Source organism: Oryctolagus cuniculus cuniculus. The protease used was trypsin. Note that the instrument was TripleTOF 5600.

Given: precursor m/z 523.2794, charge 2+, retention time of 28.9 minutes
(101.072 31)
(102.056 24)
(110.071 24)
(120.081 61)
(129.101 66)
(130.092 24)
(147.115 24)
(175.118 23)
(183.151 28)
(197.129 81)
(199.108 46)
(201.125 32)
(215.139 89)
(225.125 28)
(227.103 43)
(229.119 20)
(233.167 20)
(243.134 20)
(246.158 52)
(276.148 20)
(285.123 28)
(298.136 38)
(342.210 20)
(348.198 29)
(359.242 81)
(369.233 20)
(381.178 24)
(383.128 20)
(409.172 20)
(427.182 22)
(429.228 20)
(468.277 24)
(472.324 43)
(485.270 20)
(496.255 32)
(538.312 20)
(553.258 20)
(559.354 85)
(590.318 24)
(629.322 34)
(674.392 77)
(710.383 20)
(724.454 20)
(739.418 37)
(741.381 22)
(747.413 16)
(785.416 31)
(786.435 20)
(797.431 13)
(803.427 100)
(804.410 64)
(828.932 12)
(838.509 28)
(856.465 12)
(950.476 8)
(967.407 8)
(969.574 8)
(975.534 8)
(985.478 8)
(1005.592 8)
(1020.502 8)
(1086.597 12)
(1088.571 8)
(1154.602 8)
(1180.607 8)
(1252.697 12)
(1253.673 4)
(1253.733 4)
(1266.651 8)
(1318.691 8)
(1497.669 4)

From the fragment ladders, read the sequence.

Taking the precursor at m/z 523.2794 with its charge of 2+, we get a neutral mass of 1044.544 Da.

y ions read from the C-terminal end; the starting point is water plus a proton (19.018):
y1 175.118: +156.100 = R
y2 246.158: +71.040 = A
y3 359.242: +113.084 = L/I
y4 472.324: +113.082 = L/I
y5 559.354: +87.030 = S
y6 674.392: +115.038 = D
y7 803.427: +129.035 = E
How far from the last y ion to MH+? 242.12 = a gap that may be E + L/I, or K + N (this step gives no order)

Partial sequence: (242.12 Da)EDSLLAR. Leu and Ile weigh the same, so both are written L.

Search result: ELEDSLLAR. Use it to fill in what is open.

242.12 = EL (calculated 242.127)
Calculated mass 1044.545 Da; observed 1044.544 Da.

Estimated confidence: almost certain
Annotation: 102.056 (a1), 175.118 (y1), 215.139 (a2), 225.125 (b2-H2O), 243.134 (b2), 246.158 (y2), 342.210 (y3-NH3), 359.242 (y3), 472.324 (y4), 559.354 (y5), 674.392 (y6), 785.416 (y7-H2O), 803.427 (y7)